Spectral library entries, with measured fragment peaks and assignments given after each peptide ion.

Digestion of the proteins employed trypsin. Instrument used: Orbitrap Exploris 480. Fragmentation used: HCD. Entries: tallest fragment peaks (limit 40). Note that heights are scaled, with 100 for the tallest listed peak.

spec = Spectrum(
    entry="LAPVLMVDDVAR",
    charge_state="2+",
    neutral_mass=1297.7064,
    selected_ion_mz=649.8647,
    Mz=np.array([102.056,110.072,120.082,129.103,136.077,143.119,147.114,157.135,159.092,169.134,171.114,175.120,185.130,197.130,268.166,282.183,310.214,345.226,353.259,381.253,413.263,441.256,460.253,494.338,540.325,557.803,575.280,616.383,674.352,805.198,805.392,824.397,829.513,918.477,923.467,1017.546,1059.598,1093.585,1114.598,1185.627]),
    i=np.array([5,4,3,8,4,3,3,10,3,50,3,7,7,47,2,6,21,8,3,6,3,5,12,2,3,39,17,3,33,2,67,4,3,100,2,22,3,3,22,2]),
    annotation=["","","","","","int(VA-CO)","","a2","","int(PV-CO)","int(VA)","y1","b2","int(PV)","int(APV)","b3","int(PVL)","y3","a4","b4","","int(PVLM)","y4","b5","int(PVLMV)","y10^2","y5","","y6","","y7","","","y8","","y9","","","y10","y11"]
)
Estimated confidence: almost certain

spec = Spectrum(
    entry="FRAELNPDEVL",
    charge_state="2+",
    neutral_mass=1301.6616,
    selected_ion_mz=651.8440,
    Mz=np.array([102.056,110.072,120.082,129.067,129.103,130.087,132.103,136.077,147.114,171.114,213.088,226.121,231.171,242.153,342.132,441.201,472.241,497.245,561.767,600.334,617.348,629.381,635.299,684.827,702.463,714.370,731.388,743.426,815.469,830.527,831.528,931.563,932.571,943.469,1044.519,1060.617,1061.616,1072.514,1171.603,1189.673]),
    i=np.array([21,19,28,10,30,12,11,13,13,36,38,18,24,17,42,10,11,10,16,16,17,15,25,20,11,11,100,10,10,25,33,27,42,43,10,10,17,88,12,34]),
    annotation=["E immonium","","F immonium","","","","y1","","","","","","y2","","int(PDE)","int(PDEV)","b8^2","","","","b5","","","","","","b6","","","","","","","b8","a9","","","b9","",""]
)
Estimated confidence: almost certain

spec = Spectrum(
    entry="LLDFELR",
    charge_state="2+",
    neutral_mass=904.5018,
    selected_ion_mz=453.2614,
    Mz=np.array([112.363,129.796,175.120,179.225,199.182,227.178,235.109,271.177,288.206,342.202,392.149,417.249,564.317,662.332,679.227,679.344,792.430,836.865]),
    i=np.array([2,1,6,1,48,9,2,3,14,3,3,5,29,3,2,100,30,2]),
    annotation=["","","y1","","a2","b2","","y2-NH3","y2","b3","int(DFE)","y3","y4","","","y5","y6",""]
)
Estimated confidence: almost certain